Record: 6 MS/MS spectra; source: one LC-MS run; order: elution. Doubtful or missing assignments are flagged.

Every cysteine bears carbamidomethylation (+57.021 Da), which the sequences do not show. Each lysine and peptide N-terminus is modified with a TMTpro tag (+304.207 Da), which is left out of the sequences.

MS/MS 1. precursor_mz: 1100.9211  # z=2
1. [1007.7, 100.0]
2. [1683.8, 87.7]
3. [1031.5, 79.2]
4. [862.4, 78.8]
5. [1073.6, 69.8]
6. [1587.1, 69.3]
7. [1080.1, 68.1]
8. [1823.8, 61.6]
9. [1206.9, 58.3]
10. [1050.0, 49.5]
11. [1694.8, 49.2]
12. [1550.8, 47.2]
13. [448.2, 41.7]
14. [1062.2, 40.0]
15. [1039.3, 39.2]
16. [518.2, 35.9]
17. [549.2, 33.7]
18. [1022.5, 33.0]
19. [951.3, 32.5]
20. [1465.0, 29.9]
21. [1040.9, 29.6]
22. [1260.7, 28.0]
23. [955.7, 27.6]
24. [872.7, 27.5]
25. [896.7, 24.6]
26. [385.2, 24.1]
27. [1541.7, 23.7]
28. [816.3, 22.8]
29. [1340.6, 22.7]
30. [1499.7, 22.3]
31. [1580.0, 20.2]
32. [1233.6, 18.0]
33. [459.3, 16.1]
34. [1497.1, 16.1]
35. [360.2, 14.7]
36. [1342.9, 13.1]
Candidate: not identified

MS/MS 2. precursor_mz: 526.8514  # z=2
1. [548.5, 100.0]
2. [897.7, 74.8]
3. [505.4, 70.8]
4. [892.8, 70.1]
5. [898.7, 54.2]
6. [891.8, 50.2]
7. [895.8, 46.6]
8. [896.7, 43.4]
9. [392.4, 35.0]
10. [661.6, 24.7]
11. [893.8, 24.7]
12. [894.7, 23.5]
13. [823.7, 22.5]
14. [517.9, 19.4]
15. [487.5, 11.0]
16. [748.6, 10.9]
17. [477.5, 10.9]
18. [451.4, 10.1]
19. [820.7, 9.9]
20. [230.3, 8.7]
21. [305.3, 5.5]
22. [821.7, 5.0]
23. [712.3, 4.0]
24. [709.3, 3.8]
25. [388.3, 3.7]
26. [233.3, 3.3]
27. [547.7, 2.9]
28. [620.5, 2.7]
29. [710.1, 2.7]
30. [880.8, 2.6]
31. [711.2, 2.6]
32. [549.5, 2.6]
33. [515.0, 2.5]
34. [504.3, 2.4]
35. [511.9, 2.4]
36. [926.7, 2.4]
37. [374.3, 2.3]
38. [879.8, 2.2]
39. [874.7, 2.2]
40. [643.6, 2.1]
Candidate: no reliable match

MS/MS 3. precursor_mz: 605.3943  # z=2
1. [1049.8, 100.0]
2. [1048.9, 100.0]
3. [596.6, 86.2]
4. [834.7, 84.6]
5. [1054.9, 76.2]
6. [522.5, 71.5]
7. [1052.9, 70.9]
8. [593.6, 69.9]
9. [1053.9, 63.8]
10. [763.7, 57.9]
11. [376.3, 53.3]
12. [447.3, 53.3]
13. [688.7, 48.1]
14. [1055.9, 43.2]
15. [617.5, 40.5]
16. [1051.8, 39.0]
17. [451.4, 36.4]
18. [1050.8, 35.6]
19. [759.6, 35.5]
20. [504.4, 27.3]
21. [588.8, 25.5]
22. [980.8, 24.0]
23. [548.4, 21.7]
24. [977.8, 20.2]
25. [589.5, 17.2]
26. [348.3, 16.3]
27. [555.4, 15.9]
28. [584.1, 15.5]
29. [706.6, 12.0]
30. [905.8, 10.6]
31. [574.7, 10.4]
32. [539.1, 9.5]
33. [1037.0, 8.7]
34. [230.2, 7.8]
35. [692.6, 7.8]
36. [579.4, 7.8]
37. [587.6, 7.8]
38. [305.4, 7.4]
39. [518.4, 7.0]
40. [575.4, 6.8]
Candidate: AAGLAAK
Posterior probability: 0.90
Other possibilities: none close
Fragment ions: 348.3 is a(1), 376.3 is b(1), 447.3 is b(2), 451.4 is y(1), 504.4 is b(3), 522.5 is y(2), 575.4 is y(3)-H2O, 589.5 is a(4), 593.6 is y(3), 596.6 is precursor-H2O(2+), 617.5 is b(4), 688.7 is b(5), 706.6 is y(4), 759.6 is b(6), 763.7 is y(5), 834.7 is y(6)

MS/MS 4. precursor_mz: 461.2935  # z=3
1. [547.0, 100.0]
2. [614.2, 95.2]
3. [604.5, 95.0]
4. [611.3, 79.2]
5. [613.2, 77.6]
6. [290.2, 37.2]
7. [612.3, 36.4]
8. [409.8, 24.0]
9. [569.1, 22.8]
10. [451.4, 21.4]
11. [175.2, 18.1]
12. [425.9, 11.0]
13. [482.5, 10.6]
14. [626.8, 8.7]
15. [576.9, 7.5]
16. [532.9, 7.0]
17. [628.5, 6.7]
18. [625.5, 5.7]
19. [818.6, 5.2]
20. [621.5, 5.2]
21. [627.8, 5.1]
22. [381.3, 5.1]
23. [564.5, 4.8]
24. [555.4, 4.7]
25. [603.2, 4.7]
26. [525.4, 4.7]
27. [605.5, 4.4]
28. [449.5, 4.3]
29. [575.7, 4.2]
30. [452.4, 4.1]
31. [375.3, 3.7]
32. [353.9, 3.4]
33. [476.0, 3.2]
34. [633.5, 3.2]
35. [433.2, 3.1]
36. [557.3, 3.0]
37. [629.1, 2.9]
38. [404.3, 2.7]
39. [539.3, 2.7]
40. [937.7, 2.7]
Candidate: VTQQGLK
Posterior probability: 0.80
Other possibilities: none close
Fragment ions: 375.3 is y(4)(2+), 381.3 is b(4)(2+), 404.3 is b(1), 409.8 is b(5)(2+), 451.4 is y(1), 452.4 is y(1) iso1, 564.5 is y(2), 604.5 is y(3)-NH3, 621.5 is y(3), 633.5 is b(3), 818.6 is b(5)

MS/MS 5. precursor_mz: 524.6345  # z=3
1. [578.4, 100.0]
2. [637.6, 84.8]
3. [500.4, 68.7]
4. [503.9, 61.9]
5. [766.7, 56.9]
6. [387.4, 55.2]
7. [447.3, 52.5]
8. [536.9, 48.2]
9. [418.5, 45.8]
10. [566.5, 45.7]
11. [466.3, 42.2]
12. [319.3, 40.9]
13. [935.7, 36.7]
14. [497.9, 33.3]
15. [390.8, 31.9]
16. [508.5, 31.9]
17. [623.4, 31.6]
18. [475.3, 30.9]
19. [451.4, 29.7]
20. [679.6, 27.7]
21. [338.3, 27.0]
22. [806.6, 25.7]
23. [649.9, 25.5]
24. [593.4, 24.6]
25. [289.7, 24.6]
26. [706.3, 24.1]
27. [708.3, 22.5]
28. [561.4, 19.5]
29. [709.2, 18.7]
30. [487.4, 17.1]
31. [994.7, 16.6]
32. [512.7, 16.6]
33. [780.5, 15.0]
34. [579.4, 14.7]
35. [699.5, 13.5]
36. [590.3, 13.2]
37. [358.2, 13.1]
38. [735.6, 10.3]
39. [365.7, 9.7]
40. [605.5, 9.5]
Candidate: no confident match

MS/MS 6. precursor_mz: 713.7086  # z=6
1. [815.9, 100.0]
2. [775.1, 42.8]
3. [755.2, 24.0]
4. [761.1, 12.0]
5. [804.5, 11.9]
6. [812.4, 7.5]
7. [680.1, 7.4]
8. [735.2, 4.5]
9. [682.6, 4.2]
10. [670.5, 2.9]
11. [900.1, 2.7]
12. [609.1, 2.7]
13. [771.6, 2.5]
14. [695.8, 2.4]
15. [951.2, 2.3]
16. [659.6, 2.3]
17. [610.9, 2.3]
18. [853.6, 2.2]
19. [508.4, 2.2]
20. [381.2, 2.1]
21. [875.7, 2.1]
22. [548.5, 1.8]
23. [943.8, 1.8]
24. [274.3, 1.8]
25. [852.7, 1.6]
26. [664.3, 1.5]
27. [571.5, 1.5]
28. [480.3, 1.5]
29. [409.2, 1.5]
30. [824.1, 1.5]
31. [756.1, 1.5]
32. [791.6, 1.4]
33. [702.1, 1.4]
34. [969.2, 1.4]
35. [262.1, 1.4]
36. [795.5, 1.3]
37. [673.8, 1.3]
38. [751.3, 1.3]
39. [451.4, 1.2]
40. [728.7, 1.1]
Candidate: no confident match

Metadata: The biological material was derived from Homo sapiens. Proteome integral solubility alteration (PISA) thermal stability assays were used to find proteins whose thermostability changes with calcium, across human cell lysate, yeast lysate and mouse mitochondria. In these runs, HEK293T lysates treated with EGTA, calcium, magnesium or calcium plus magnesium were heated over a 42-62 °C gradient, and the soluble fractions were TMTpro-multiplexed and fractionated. HEK293T lysate mixed with EGTA, CaCl2, MgCl2 or both, heated 42-62 °C, soluble fraction collected; reduced, alkylated, SP3 cleanup, LysC/trypsin digestion, TMTpro labelling, fractionation; Orbitrap Eclipse LC-MS/MS. Experimental condition: strain: HEK293T; material: cell lysate, soluble fraction after heating; treatment: thermal gradient 42-62 °C (PISA). Protease: trypsin. Spectra were recorded on Orbitrap Eclipse using CID fragmentation. Fragment masses are of low resolution, good to about 0.5 m/z.